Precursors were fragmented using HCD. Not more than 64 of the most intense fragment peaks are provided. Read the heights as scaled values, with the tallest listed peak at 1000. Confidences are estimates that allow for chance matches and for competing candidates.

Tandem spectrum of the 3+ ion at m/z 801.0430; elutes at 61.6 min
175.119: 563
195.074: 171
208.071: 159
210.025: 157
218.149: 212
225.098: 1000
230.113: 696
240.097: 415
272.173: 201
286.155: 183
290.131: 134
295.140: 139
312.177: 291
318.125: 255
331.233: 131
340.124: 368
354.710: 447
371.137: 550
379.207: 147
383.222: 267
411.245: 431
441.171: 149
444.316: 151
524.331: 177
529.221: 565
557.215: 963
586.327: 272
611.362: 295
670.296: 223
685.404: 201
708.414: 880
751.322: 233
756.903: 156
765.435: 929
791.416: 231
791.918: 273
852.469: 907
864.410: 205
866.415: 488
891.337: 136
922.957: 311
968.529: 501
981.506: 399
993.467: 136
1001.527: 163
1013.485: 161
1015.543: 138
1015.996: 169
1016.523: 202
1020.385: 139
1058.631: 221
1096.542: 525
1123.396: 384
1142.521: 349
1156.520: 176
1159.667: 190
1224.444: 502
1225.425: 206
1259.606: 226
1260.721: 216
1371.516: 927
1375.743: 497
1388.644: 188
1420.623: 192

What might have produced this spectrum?
- (-17.03)-QQMWISKQEYDESGPSIVHR, 99%

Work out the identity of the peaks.
| m/z | ion |
|---|---|
| 175.119 | y1 |
| 240.097 | b2 |
| 290.131 | int(MW-28) |
| 312.177 | y2 |
| 318.125 | int(MW) |
| 354.710 | y6^2+ |
| 371.137 | b3 |
| 383.222 | y7^2+ |
| 411.245 | y3 |
| 524.331 | y4 |
| 529.221 | a4 |
| 557.215 | b4 |
| 611.362 | y5 |
| 670.296 | b5 |
| 708.414 | y6 |
| 765.435 | y7 |
| 852.469 | y8 |
| 866.415 | y15^2+ |
| 922.957 | y16^2+ |
| 981.506 | y9 |
| 1013.485 | b8 |
| 1015.996 | y17^2+ |
| 1096.542 | y10 |
| 1142.521 | b9 |
| 1259.606 | y11 |
| 1388.644 | y12 |
| 1420.623 | b11 |

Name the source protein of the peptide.
Actin, cytoplasmic 2 (ACTG1, P63261), residues 353 to 372; the same sequence is also encoded elsewhere (other genes: 6).

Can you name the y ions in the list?
y1, y2, y3, y4, y5, y6, y7, y8, y9, y10, y11, y12, y15, y16 and y17.

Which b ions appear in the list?
b2, b3, b4, b5, b8, b9 and b11.

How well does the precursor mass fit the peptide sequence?
Computed m/z 801.0462, giving -4.0 ppm error.